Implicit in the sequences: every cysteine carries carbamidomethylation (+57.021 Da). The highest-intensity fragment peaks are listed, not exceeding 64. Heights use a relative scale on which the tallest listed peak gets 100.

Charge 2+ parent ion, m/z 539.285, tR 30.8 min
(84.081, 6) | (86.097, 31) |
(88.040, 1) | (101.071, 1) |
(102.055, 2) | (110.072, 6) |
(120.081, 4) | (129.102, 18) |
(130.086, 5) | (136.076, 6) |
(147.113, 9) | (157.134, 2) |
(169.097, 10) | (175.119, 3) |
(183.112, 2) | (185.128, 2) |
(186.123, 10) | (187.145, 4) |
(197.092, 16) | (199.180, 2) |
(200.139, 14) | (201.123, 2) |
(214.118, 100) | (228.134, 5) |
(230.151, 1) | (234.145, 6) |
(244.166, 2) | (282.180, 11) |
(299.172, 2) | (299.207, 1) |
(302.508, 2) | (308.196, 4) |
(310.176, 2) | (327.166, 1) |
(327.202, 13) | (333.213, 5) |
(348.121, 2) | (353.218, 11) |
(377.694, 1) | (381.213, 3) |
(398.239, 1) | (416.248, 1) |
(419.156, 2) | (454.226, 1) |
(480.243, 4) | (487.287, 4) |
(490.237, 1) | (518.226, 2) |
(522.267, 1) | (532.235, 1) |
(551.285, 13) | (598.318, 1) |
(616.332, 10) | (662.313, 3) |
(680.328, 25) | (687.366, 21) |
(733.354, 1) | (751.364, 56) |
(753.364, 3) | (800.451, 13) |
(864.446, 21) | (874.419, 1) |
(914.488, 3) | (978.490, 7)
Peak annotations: {"214.118": "b2", "751.364": "y7", "86.097": "Imm-L/I", "680.328": "y6", "687.366": "y7-CH4SO", "864.446": "y8", "129.102": "y1-H2O", "197.092": "b2-NH3", "200.139": "internal NI-CO", "551.285": "y5", "327.202": "b3", "800.451": "y8-CH4SO", "616.332": "y6-CH4SO", "186.123": "a2", "147.113": "y1", "978.490": "y9", "234.145": "y2", "84.081": "Imm-K-NH3", "228.134": "internal NI", "130.086": "y1-NH3", "333.213": "y3", "480.243": "y4", "487.287": "y5-CH4SO", "914.488": "y9-CH4SO", "381.213": "b4-NH3", "662.313": "y6-H2O", "185.128": "internal IA", "102.055": "Imm-E", "419.156": "internal AEAM(ox)", "348.121": "internal EAM(ox)", "310.176": "b3-NH3", "157.134": "internal IA-CO", "299.172": "internal NIA", "598.318": "b6", "398.239": "b4", "416.248": "y4-CH4SO", "733.354": "y7-H2O", "299.207": "a3"}
Peptide call: VNIAEAM(ox)VSK (99%)
Mods: oxidation on M7
Chemical formula: C45H80N12O16S
Share of listed intensity explained: 84%
Bonds covered: 9 of 9
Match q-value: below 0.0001
Stretches of unproven order: none

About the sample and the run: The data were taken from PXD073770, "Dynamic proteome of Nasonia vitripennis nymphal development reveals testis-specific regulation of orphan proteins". Origin (species): Nasonia vitripennis. Digestion: trypsin. Acquired on Q Exactive HF.